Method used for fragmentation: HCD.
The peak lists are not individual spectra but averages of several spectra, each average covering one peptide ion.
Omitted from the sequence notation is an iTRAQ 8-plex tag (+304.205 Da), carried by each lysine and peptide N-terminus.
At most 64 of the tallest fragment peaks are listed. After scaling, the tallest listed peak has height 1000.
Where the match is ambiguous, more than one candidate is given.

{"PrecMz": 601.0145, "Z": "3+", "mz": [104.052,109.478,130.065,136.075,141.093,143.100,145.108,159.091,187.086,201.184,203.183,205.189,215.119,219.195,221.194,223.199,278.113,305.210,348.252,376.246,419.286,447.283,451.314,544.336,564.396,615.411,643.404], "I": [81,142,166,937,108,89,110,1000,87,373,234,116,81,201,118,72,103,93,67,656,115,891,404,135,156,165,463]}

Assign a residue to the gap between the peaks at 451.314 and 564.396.
gap=113.082; residue=leucine or isoleucine (L/I); residue mass=113.084

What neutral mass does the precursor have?
In daltons, 1800.022, from (m/z − 1.00728) × 3.

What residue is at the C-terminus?
K = lysine.

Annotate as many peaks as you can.
104.052 [immonium M], 136.075 [immonium Y], 159.091 [immonium W], 278.113 [int(YN)], 305.210 [cleaved tag], 348.252 [a1], 376.246 [b1], 419.286 [a2], 447.283 [b2], 451.314 [y1], 544.336 [b3], 564.396 [y2], 615.411 [a4], 643.404 [b4]

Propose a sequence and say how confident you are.
1) AAPVWYNMLK, probability 99%

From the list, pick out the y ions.
y1 and y2.